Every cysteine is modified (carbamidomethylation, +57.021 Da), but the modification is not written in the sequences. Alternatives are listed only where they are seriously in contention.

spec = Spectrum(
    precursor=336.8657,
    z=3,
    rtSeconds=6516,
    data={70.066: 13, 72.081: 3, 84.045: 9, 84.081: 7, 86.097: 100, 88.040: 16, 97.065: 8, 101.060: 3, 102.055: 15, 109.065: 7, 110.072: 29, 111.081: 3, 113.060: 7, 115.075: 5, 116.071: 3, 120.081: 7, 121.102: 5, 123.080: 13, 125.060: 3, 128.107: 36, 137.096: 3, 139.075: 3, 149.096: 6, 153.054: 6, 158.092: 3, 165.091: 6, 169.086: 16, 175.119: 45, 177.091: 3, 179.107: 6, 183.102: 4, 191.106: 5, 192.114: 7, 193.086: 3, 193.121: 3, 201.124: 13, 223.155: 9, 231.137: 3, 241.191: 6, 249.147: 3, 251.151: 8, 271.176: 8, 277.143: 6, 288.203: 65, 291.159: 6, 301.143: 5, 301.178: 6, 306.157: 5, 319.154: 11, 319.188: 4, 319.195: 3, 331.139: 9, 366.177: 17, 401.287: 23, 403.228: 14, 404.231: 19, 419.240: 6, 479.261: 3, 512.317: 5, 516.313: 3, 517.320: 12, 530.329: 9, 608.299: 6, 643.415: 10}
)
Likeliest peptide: DLHLEILR, 99%
Modified residues: none
Calculated mass: 1007.5764 Da
Precursor error: -1.1 ppm
Intensity explained: 55%
Bonds covered: 5 of 7
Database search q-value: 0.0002
Protein: CCDC92/74 N-terminal domain-containing protein (Ccdc92b, Q3UPT7)
Residues the ladder does not order: D1-H3
Fragment matches:
- y1, 175.119
- y2, 288.203
- y3, 401.287
- y4, 530.329
- y5, 643.415
- b3, 366.177
- b4, 479.261
- b5, 608.299
- y1-NH3, 158.092
- y2-NH3, 271.176
- y4-H2O, 512.317
- a1, 88.040
- a2, 201.124
- internal LH-CO, 223.155
- internal LH, 251.151
- Imm-E-H2O, 84.045
- Imm-L/I, 86.097
- Imm-E, 102.055
- Imm-H, 110.072

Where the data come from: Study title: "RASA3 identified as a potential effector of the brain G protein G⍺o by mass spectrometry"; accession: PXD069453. The sample was taken from Mus musculus. The sample: material: whole brain lysate immunoprecipitate; treatment: anti-Gαo IP, GDP; dose: 100 µM nucleotide; extract: gel plug in-gel tryptic digest. Protein digestion was performed with trypsin. Measurements were performed with Q Exactive Plus as the instrument.